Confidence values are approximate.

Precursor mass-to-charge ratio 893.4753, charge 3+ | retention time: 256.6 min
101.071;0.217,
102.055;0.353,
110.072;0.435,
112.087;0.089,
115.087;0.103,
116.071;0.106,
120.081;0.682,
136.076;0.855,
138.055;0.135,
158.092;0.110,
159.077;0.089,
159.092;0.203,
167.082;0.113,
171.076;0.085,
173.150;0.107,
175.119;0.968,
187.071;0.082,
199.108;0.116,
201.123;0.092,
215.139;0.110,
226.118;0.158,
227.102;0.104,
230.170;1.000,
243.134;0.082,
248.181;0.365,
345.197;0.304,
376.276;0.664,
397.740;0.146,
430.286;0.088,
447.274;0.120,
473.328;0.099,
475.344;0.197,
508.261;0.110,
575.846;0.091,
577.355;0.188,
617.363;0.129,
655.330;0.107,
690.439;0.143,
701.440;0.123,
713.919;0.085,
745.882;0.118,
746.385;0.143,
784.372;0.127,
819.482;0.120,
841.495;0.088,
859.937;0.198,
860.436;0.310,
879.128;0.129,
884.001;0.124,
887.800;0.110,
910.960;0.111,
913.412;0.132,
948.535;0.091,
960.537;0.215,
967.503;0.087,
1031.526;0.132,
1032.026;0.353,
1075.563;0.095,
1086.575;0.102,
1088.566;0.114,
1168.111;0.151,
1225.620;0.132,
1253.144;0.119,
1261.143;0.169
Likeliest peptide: [+229.1629]-DYFEEYGK[+229.1629]IDTIEIITDR
Confidence in the match: 99%
Other candidates: nothing close
Modifications: a TMT 6/10/11-plex tag on the N-terminus and a TMT 6/10/11-plex tag on K8 | Molecular formula: C116[13C]8H190N24[15N]2O39 | Calculated mass: 2677.3893 Da | Error: +5.5 ppm | Backbone bonds with an ion: 10 of 17 | Source protein: Heterogeneous nuclear ribonucleoproteins A2/B1 (Hnrnpa2b1, O88569) | Organism: Mus musculus | Observed mass: 2677.404 Da | Order not shown by the fragments: Y6-K8, T11-E13, I14-D17
Peaks accounted for: immonium E = 102.06 | immonium R-NH3 = 112.09 | immonium F = 120.08 | immonium Y = 136.08 | y1-NH3 = 158.09 | y1 = 175.12 | cleaved tag = 230.17 | b1 = 345.20 | b2 = 508.26 | y5 = 617.36 | b3 = 655.33 | b8^2 = 745.88 | b8^2 M+1 = 746.39 | b4 = 784.37 | b10^2 = 859.94 | b10^2 M+1 = 860.44 | parent-NH3^3 = 887.80 | b5 = 913.41 | y8 = 960.54 | b13^2 = 1031.53 | y9 = 1075.56

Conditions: The specimen is from Mus musculus. Sample conditions: method: TMT labelled, phosphopeptide enrichment, LC-MS/MS. The sample was digested using trypsin. The spectra were recorded with HCD fragmentation.